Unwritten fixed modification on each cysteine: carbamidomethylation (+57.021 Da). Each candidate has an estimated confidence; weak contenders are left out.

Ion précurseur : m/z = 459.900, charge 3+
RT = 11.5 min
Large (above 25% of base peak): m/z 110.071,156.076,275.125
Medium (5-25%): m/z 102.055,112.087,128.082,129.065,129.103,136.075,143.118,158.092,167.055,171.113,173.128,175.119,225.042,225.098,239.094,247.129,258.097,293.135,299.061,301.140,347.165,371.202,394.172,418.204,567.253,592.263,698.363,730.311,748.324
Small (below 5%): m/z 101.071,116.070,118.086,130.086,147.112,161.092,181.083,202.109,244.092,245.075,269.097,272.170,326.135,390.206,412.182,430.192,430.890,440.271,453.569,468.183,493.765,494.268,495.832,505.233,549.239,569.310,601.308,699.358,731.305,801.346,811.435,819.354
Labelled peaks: 175.119 [y1], 440.271 [y3], 569.310 [y4], 698.363 [y5], 811.435 [y6], 430.890 [y10^3+], 225.098 [b2], 468.183 [b4], 567.253 [b5], 158.092 [y1-NH3], 549.239 [b5-H2O], 275.125 [b5-H2O^2+], 102.055 [immonium E], 110.071 [immonium H], 112.087 [immonium R-NH3]
Possible peptides:
1. SHENVIEEHKR - 99%
Mods: none
Formula: C57H92N20O20
Intensity explained: 41%
Bonds covered: 8 of 10
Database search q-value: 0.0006

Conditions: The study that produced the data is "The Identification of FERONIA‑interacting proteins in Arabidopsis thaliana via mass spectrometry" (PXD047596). Source organism: Arabidopsis thaliana. For digestion, trypsin was used. For these measurements the instrument was Q Exactive HF-X and fragmentation was done by HCD.